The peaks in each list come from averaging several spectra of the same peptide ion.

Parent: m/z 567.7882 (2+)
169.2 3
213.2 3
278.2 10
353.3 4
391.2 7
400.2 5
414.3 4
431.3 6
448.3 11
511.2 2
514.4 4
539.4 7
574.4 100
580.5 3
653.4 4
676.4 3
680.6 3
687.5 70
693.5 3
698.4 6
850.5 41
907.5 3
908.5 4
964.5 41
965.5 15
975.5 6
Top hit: GLNYLHFDR, near certain
Modifications: none
Elemental formula: C52H75N15O14
Monoisotopic mass: 1133.5618 Da
Share of listed intensity explained: 82%
Bond coverage: 6 of 8
Order not shown by the fragments: F7-R9
Peak identities: y4 574.4, y5 687.5, y6 850.5, y7 964.5, y8^2 539.4, b4 448.3, b6 698.4, b4-NH3 431.3, b6-H2O 680.6, y7 iso1 965.5

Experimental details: The sample under study is from Zea mays. Dissociation method: HCD. Fragment masses are of low resolution, good to about 0.5 m/z.